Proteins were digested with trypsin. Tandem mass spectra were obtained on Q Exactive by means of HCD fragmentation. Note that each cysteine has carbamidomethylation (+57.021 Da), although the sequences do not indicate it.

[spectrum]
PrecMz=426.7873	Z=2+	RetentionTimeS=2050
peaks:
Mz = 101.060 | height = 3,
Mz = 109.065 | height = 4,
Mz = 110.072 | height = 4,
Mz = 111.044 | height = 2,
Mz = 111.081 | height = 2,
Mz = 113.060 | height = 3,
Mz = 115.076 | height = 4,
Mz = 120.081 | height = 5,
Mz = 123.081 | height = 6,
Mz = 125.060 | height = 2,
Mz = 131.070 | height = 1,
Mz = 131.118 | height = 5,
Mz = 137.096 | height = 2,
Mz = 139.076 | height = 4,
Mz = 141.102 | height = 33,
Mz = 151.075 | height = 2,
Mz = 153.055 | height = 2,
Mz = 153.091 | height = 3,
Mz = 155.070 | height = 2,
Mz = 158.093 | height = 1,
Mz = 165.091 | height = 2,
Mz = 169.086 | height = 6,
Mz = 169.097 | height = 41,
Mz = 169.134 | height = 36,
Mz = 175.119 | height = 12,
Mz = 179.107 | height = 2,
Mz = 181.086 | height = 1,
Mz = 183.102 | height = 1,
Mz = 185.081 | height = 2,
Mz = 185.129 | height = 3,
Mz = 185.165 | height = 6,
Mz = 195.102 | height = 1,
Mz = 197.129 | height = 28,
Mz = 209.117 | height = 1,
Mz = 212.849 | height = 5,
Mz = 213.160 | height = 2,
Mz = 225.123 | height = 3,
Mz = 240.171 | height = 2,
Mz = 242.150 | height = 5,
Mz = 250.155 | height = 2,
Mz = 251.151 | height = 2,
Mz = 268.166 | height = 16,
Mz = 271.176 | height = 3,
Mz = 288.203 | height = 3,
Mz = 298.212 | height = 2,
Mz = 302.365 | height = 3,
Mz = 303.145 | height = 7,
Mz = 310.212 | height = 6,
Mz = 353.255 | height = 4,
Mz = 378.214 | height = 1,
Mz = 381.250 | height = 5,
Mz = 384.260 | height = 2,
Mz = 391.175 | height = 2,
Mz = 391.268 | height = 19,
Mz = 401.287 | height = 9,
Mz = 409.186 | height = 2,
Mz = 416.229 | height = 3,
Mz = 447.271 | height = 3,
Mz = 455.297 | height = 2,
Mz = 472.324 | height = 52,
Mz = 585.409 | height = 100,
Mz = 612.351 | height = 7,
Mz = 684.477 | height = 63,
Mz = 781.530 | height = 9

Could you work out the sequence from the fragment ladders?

The 2+ precursor at m/z 426.7873 corresponds to a neutral mass of 851.560 Da.

y fragments, read from the C-terminus, starting with one water and one proton (19.018):
y1 175.119: +156.101 = R
y2 288.203: +113.084 = L/I
y3 401.287: +113.084 = L/I
y4 472.324: +71.037 = A
y5 585.409: +113.085 = L/I
y6 684.477: +99.068 = V
y7 781.530: +97.053 = P
Remainder from the last y ion to MH+: 71.04 = A

The b ions, taken from the N-terminus, build up from a proton (1.007):
b2 169.097: +168.090 = possibly A + P
b3 268.166: +99.069 = V
b4 381.250: +113.084 = L/I

The matched sequence, APVIALLR, has a theoretical mass of 851.559 Da. The mass differences alone cannot distinguish L from I.

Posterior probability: 99%
Peak labels: y1 (175.12); y2 (288.20); y3 (401.29); y4 (472.32); y5 (585.41); y6 (684.48); y7 (781.53); y7 2+ (391.27); b2 (169.10); b3 (268.17); b4 (381.25); y1-NH3 (158.09); y2-NH3 (271.18); y3-NH3 (384.26); y4-NH3 (455.30); b3-H2O (250.16); a2 (141.10); a3 (240.17); a4 (353.26); internal PV-CO (169.13); internal IA (185.13); internal VI-CO (185.17); internal PV (197.13); internal VI (213.16); internal IAL (298.21); internal PVI (310.21)